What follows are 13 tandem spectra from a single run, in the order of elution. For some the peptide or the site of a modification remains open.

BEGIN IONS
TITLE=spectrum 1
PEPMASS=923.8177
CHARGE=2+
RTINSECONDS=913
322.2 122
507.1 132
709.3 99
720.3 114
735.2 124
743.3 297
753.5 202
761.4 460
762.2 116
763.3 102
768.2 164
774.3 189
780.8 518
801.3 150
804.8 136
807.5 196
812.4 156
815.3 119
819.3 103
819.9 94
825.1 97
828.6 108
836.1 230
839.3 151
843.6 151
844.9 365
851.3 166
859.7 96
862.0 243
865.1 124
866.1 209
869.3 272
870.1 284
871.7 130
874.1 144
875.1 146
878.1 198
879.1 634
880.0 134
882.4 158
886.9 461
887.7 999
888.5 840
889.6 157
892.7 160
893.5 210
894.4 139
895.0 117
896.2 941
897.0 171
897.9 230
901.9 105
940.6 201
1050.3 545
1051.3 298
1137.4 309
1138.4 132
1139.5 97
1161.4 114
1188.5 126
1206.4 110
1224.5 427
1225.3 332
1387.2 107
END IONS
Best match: ASS(ph)PAESSPEDSGY(ph)M(ox)R [tentative, 60%]; else AS(ph)SPAESSPEDSGY(ph)M(ox)R [speculative, 15%]; else ASS(ph)PAESSPEDS(ph)GYM(ox)R [speculative, 10%]
The site of the modification is ambiguous.
Protein match: Insulin receptor substrate 2 (IRS2, Q9Y4H2) | Species: Homo sapiens
Fragment assignments for the first candidate:
322.2: y2
709.3: y5
761.4: y13^2+
844.9: y14^2+
875.1: p-98^2+
1050.3: y8
1051.3: y8 isotope
1137.4: y9
1206.4: y10-18
1224.5: y10

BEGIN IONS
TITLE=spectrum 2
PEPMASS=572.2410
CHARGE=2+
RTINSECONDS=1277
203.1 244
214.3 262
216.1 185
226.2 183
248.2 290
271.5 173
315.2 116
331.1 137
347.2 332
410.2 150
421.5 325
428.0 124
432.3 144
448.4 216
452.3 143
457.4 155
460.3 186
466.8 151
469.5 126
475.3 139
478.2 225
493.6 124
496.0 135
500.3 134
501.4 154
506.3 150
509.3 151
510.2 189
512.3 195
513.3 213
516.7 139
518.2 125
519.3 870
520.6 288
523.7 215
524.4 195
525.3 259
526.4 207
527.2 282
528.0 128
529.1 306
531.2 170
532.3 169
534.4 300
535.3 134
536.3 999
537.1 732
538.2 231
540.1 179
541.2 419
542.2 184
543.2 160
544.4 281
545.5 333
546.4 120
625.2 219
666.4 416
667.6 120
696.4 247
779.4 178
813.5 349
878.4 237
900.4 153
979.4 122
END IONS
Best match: Y(ph)SFM(ox)ATVTK [good, 90%]
Theoretical neutral mass: 1142.4719 Da | Precursor error: -3.9 ppm | Share of listed intensity explained: 27% | Cleavages seen: 7 of 8 | Protein match: S-adenosylhomocysteine hydrolase-like protein 1 (AHCYL1, O43865) | Species: Homo sapiens
Fragment assignments:
216.1: a1
248.2: y2
331.1: b2
347.2: y3
448.4: y4
460.3: b3-18
478.2: b3
501.4: y5-18
519.3: y5
625.2: b4
666.4: y6
813.5: y7
878.4: b7-18
900.4: y8
979.4: b8-18

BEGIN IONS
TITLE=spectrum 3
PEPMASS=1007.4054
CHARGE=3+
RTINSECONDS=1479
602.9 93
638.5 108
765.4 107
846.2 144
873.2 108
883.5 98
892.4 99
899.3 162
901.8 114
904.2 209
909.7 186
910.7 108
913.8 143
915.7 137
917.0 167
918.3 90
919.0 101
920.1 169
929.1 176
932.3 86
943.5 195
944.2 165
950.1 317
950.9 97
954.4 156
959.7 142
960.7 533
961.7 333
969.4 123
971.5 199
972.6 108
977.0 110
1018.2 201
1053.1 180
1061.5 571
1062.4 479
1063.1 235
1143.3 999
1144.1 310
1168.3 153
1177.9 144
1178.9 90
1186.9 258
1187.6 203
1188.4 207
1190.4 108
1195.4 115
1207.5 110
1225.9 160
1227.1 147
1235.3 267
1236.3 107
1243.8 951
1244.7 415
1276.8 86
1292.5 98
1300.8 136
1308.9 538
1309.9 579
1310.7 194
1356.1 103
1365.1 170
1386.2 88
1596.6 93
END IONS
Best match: SSTQMNSYSDSGY(ph)QEAGSFHNSQNVSK [good, 90%]
Theoretical neutral mass: 3019.1927 Da | Precursor error: +0.5 ppm | Share of listed intensity explained: 38% | Cleavages seen: 10 of 26 | Protein match: Plakophilin-4 (PKP4, Q99569) | Species: Homo sapiens
Fragment assignments:
602.9: y11^2+
638.5: y12^2+
873.2: b15^2+ or y23^3+
899.3: b8
917.0: y16^2+
960.7: y17^2+
969.4: b9-17
1018.2: y18^2+
1061.5: y19^2+
1143.3: y20^2+
1186.9: y21^2+
1187.6: y11-17
1188.4: b11
1243.8: y22^2+
1308.9: y23^2+

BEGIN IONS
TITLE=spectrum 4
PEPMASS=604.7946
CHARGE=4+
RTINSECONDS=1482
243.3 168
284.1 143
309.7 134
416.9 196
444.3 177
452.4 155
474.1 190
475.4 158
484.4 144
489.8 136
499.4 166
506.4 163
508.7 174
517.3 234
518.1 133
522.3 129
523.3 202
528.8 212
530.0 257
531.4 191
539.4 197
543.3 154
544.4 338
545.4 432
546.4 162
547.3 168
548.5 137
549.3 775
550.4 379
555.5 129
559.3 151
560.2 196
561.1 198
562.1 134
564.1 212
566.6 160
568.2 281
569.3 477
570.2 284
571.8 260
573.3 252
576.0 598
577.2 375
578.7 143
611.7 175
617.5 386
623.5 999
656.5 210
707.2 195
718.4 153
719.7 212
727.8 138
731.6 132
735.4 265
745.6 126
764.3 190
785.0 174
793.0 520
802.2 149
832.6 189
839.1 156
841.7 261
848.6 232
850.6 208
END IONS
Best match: LQHAVPADDGTTRS(ph)PSIDSIQK [tentative, 50%]; else LQHAVPADDGTTRSPS(ph)IDSIQK [speculative, 15%]; else LQHAVPADDGTTRSPSIDS(ph)IQK [speculative, 10%]; else LQHAVPADDGTT(ph)RSPSIDSIQK [speculative, 5%]; else anything else [speculative, 20%]
The site of the modification is ambiguous.
Protein match: Plakophilin-4 (PKP4, Q99569) | Species: Homo sapiens
Fragment assignments for the first candidate:
416.9: b8^2+
475.4: y4
544.4: b11-18^2+
549.3: b5
550.4: b5 isotope
623.5: y17^3+
656.5: y11^2+ or y18^3+
707.2: y12^2+
735.4: y13^2+
793.0: y14^2+
850.6: y15^2+

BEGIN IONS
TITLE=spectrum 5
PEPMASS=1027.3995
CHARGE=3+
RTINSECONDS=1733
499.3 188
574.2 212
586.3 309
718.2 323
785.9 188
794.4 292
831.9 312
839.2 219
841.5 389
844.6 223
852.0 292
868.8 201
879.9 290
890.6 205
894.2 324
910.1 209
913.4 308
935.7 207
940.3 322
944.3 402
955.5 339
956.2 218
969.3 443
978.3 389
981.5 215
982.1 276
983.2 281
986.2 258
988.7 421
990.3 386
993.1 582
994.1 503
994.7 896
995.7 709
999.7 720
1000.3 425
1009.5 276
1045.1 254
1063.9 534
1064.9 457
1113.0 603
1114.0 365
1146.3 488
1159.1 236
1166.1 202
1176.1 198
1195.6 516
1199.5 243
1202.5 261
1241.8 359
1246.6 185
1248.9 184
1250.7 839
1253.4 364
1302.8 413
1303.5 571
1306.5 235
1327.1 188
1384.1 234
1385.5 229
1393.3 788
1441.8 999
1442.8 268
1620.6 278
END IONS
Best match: VVDYSQFQES(ph)DDADEDY(ph)GRDSGPPTK [fair, 65%]; else VVDYSQFQES(ph)DDADEDYGRDS(ph)GPPTK [speculative, 15%]; else anything else [speculative, 20%]
The site of the modification is ambiguous.
Fragment assignments for the first candidate:
499.3: y5
586.3: y6
794.4: y14^2+
839.2: b7
852.0: y15^2+
868.8: y22^3+
913.4: b16-98^2+
993.1: y17^2+
994.7: p-98^3+
1302.8: y22^2+
1384.1: y23^2+
1441.8: y24^2+

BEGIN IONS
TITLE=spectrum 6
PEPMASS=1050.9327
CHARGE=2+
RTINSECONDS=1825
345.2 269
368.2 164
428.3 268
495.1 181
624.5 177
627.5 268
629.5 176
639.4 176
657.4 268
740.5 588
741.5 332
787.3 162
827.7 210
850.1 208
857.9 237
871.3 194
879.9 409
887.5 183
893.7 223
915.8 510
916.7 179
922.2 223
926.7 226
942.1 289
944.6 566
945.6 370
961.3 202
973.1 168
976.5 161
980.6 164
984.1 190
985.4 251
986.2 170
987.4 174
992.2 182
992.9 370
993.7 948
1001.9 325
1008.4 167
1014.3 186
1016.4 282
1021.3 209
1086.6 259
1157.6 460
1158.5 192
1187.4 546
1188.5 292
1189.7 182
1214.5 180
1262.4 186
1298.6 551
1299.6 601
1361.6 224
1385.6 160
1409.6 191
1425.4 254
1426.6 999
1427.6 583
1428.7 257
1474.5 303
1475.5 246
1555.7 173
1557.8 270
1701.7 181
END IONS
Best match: AAEAGGAEEQY(ph)GFLTT(ph)PTK [good, 85%]; else AAEAGGAEEQY(ph)GFLT(ph)TPTK [speculative, 10%]
The site of the modification is ambiguous.
Theoretical neutral mass: 2099.8490 Da | Precursor error: +0.9 ppm | Share of listed intensity explained: 43% | Cleavages seen: 11 of 18 | Protein match: Microtubule-associated protein 1B (MAP1B, P46821) | Species: Homo sapiens
Fragment assignments for the first candidate:
345.2: y3
428.3: y4-98
627.5: y5
629.5: a8
639.4: b8-18
657.4: b8
740.5: y6
741.5: y6 isotope
787.3: y12^2+
879.9: y15^2+
887.5: y7
915.8: y16^2+
944.6: y8
945.6: y8 isotope
1001.9: p-98^2+
1157.6: b11
1158.5: b11 isotope
1187.4: y9
1188.5: y9 isotope
1214.5: b12
1361.6: b13
1474.5: b14
1475.5: b14 isotope
1555.7: y12-18
1557.8: b15-18
1701.7: y14

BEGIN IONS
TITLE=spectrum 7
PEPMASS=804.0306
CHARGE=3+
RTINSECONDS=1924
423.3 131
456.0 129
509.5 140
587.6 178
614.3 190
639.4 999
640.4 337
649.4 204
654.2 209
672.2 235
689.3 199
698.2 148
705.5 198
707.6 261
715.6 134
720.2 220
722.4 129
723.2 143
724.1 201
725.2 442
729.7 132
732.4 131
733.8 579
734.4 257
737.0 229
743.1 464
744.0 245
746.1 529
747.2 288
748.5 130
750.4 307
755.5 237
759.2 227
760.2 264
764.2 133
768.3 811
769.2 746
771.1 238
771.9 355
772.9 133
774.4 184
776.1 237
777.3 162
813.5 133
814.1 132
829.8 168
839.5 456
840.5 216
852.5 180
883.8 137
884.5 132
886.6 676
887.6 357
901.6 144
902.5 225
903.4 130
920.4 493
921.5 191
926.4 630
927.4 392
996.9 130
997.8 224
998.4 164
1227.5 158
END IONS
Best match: TATC[+58.0055]HSSSSPPIDAASAEPYGFR [good, 90%]
Protein match: Microtubule-associated protein 1B (MAP1B, P46821) | Species: Homo sapiens
Fragment assignments:
509.5: b10^2+
614.3: b12^2+
639.4: y5
640.4: y5 isotope
672.2: b13^2+
733.8: b15-18^2+
743.1: b15^2+
746.1: y14^2+ or b7
768.3: y6
839.5: y7
840.5: y7 isotope
886.6: b18^2+
920.4: b9 or y18^2+
926.4: y8
927.4: y8 isotope
1227.5: b12

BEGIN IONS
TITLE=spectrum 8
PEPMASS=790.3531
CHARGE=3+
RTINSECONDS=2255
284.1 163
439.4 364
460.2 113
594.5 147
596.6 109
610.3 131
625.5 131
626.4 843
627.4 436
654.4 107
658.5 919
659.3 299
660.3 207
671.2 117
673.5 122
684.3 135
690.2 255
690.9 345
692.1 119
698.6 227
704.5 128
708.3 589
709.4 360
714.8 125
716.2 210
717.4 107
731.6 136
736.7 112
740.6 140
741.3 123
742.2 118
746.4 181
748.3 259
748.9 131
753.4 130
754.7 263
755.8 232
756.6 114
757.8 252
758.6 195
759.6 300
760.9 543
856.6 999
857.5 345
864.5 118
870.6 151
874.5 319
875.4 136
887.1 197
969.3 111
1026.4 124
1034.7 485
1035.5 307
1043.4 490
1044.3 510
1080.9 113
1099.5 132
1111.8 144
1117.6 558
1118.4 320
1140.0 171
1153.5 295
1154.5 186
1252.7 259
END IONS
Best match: GLLPSQY(ph)GQEVY(ph)DTPPM(ox)AVK [good, 85%]; else anything else [speculative, 15%]
Theoretical neutral mass: 2368.0099 Da | Precursor error: +11.6 ppm | Share of listed intensity explained: 34% | Cleavages seen: 7 of 19 | Protein match: Breast cancer anti-estrogen resistance protein 1 (BCAR1, P56945) | Species: Homo sapiens
Fragment assignments:
284.1: b3
658.5: y6
659.3: y6 isotope
673.5: y11^2+
748.3: b12^2+
759.6: y7
856.6: b14^2+
874.5: y8
875.4: y8 isotope
1043.4: y17^2+
1117.6: y9
1118.4: y9 isotope
1153.5: b10
1154.5: b10 isotope
1252.7: b11

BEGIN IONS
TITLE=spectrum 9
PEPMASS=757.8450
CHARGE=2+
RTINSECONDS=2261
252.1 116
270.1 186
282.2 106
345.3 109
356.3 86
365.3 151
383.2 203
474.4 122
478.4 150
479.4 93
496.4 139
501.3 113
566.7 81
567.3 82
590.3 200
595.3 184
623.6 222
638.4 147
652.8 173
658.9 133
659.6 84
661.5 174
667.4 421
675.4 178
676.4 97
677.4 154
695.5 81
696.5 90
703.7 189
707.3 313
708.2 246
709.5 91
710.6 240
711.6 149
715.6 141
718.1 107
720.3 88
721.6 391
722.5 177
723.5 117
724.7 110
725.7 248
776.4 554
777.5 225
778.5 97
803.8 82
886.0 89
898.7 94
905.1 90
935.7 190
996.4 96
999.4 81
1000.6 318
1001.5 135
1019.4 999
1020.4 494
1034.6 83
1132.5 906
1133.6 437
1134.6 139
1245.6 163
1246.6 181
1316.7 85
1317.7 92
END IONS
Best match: TPAILY(ph)TY(ph)SGLR [fair, 80%]; else TPAILY(ph)T(ph)YSGLR [speculative, 10%]
The site of the modification is ambiguous.
Protein match: Cleavage and polyadenylation specificity factor subunit 7 (CPSF7, Q8N684) | Species: Homo sapiens
Fragment assignments for the first candidate:
252.1: b3-18
270.1: b3
345.3: y3
365.3: b4-18
383.2: b4
478.4: b5-18
496.4: b5
658.9: y10^2+
675.4: y5
676.4: y5 isotope
707.3: y11^2+
776.4: y6
777.5: y6 isotope
1019.4: y7
1020.4: y7 isotope
1132.5: y8
1133.6: y8 isotope
1245.6: y9
1316.7: y10

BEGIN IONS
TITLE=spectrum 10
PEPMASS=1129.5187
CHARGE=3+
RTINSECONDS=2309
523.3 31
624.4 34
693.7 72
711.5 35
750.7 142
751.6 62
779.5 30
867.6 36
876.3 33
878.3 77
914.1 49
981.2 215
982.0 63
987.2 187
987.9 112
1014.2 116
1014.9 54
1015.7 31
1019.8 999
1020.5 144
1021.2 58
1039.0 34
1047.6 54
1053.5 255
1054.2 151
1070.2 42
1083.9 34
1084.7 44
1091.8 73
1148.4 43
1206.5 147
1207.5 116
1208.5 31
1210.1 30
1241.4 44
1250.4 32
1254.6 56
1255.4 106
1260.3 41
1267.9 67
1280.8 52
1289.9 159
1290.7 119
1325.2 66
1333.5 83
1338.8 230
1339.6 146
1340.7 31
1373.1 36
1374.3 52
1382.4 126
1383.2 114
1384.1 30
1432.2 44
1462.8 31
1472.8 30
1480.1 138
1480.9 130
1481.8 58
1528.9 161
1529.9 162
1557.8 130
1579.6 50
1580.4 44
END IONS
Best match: TQTPPVSPAPQPTEERLPSS(ph)PVY(ph)EDAASFK [tentative, 60%]; else TQTPPVSPAPQPTEERLPS(ph)SPVY(ph)EDAASFK [speculative, 15%]; else anything else [speculative, 25%]
The site of the modification is ambiguous.
Fragment assignments for the first candidate:
523.3: y5
624.4: b6
711.5: b7
779.5: y13^2+
914.1: y15^2+
987.2: y26^3+ or y27-98^3+
1019.8: y27^3+
1053.5: y28^3+
1206.5: y10
1207.5: y10 isotope
1241.4: y22-98^2+
1254.6: y21^2+
1289.9: y23-98^2+ or y22^2+
1333.5: y24-98^2+
1338.8: y23^2+
1382.4: y24^2+
1480.1: y26^2+ or y27-98^2+
1528.9: y27^2+
1557.8: y13

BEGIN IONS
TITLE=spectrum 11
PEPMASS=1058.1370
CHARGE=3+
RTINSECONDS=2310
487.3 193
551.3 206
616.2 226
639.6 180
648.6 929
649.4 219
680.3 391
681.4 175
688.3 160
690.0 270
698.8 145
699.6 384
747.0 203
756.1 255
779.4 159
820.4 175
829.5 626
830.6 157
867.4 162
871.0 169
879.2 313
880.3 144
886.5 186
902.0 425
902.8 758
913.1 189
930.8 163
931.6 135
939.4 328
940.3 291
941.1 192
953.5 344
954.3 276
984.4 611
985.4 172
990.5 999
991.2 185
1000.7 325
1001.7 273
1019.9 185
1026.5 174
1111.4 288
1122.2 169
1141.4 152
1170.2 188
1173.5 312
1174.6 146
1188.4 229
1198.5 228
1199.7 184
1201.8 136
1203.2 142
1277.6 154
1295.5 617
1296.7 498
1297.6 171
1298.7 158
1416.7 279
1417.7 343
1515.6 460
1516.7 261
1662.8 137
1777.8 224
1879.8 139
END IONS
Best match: VS(ph)PSSTEADGELYVFNTPSGTSSVETQM(ox)R [tentative, 50%]; else VSPSSTEADGELY(ph)VFNTPSGTSSVETQM(ox)R [speculative, 15%]; else VSPS(ph)STEADGELYVFNTPSGTSSVETQM(ox)R [speculative, 15%]; else VSPSS(ph)TEADGELYVFNTPSGTSSVETQM(ox)R [speculative, 15%]
The site of the modification is ambiguous.
Protein match: GRB2-associated-binding protein 1 (GAB1, Q13480) | Species: Homo sapiens
Fragment assignments for the first candidate:
551.3: y4
648.6: y12^2+
680.3: y5
681.4: y5 isotope
698.8: y13^2+
747.0: y14-18^2+
756.1: y14^2+
779.4: y6
820.4: y15-18^2+
829.5: y15^2+
879.2: y16^2+
939.4: b17^2+
953.5: y8
1111.4: y10
1198.5: y11
1199.7: y11 isotope
1203.2: y22^2+
1277.6: y12-18
1295.5: y12
1296.7: y12 isotope
1416.7: b13
1515.6: b14
1516.7: b14 isotope
1662.8: b15

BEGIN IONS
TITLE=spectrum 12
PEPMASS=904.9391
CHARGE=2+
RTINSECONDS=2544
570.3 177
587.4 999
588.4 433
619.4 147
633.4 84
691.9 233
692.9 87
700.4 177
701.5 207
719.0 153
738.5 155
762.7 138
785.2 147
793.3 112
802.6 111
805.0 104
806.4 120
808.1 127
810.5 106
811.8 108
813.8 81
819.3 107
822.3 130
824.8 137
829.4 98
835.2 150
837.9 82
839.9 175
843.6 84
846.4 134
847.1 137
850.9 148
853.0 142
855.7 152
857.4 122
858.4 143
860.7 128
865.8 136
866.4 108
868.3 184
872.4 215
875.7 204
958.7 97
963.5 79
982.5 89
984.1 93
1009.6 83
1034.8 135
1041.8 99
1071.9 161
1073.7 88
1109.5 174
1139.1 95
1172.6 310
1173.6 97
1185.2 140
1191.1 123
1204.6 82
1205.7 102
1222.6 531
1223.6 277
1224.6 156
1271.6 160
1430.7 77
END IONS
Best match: ATFFAVTY(ph)QIPNTQK [good, 85%]; else anything else [speculative, 15%]
Theoretical neutral mass: 1807.8546 Da | Precursor error: +5.0 ppm | Share of listed intensity explained: 37% | Cleavages seen: 5 of 14 | Protein match: Uncharacterized protein KIAA1671 (KIAA1671, Q9BY89) | Species: Homo sapiens
Fragment assignments:
570.3: y5-17
587.4: y5
588.4: y5 isotope
619.4: b6-18
700.4: y6
738.5: b7
963.5: b8-18
1109.5: b9
1172.6: y9
1173.6: y9 isotope
1204.6: b10-18
1222.6: b10
1223.6: b10 isotope
1271.6: y10

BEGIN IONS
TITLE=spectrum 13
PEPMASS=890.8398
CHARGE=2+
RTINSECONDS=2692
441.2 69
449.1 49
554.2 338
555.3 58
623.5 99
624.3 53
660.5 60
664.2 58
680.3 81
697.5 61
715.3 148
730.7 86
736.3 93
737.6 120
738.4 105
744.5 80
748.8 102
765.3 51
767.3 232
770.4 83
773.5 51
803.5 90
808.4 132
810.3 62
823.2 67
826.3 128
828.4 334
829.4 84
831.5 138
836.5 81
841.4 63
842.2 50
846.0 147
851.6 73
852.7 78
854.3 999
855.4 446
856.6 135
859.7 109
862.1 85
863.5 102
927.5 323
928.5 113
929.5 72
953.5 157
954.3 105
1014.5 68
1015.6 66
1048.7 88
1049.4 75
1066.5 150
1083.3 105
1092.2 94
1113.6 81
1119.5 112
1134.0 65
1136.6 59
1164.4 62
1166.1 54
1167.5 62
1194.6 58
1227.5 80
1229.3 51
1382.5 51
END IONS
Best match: [-17.0265]-QDVDLC[+58.0055]LVSSC[+58.0055]EY[+79.9663]K [good, 85%]; else anything else [speculative, 15%]
Protein match: Microtubule-associated protein 1B (MAP1B, P46821) | Species: Homo sapiens
Fragment assignments:
441.2: b4
554.2: b5
555.3: b5 isotope
680.3: y4
715.3: b6
767.3: y5
826.3: y13-18^2+
828.4: b7
829.4: b7 isotope
854.3: y6
855.4: y6 isotope
927.5: b8
928.5: b8 isotope
953.5: y7
954.3: y7 isotope
1014.5: b9
1049.4: y8-17
1066.5: y8
1227.5: y9

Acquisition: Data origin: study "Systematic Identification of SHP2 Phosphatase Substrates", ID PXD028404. The analysed material came from Homo sapiens. The sample: strain: HEK293 SHP2 knockout; material: cells; genotype: SHP2 C459S/D425A substrate-trapping mutant; treatment: EGF; extract: SHP2 substrate-trap immunoprecipitation, PolyMAC phosphopeptide enrichment. Digested with trypsin. Recorded with CID fragmentation (instrument: LTQ Orbitrap Velos). Low-resolution MS/MS; allow 0.5 m/z on fragment masses.